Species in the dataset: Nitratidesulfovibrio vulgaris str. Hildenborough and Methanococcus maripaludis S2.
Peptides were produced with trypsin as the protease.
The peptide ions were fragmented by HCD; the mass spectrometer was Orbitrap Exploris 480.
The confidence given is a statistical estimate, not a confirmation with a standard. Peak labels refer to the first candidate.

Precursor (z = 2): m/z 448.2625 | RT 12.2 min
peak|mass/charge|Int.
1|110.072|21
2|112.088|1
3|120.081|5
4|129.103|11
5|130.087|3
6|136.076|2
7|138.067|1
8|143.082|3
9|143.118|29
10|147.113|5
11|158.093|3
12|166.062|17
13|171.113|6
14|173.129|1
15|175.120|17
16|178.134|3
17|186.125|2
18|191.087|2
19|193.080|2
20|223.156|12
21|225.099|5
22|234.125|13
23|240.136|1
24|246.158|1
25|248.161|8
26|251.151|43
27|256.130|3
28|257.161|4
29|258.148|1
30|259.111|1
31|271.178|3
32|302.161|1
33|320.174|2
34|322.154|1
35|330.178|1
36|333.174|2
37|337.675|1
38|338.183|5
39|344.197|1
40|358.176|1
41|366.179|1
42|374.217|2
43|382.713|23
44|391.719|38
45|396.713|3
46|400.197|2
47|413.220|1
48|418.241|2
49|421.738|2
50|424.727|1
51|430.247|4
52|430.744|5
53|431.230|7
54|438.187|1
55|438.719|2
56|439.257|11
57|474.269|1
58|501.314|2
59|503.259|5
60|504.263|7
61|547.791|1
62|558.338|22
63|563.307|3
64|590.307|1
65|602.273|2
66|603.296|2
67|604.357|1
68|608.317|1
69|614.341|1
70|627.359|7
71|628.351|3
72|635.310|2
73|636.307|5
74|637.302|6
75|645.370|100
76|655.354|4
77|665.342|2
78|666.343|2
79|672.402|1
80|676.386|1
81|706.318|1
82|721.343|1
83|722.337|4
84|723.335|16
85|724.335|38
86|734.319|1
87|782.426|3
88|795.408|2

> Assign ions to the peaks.
imm H (110.072), imm R-NH3 (112.088), y1-NH3+ (158.093), y1+ (175.120), a2+ (223.156), int. HS (225.099), b2+ (251.151), y2-NH3+ (271.178), b3-H2O+ (320.174), b3+ (338.183), y8-H2O++ (382.713), y8++ (391.719), prec-H2O++ (439.257), y5+ (501.314), y6+ (558.338), b7-H2O+ (590.307), b7+ (608.317), y7-H2O+ (627.359), y7+ (645.370), y8+ (782.426)

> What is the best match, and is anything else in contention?
LHSGGGVLR (firm)

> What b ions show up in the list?
b2, b3 and b7.

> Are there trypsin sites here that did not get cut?
The peptide contains none.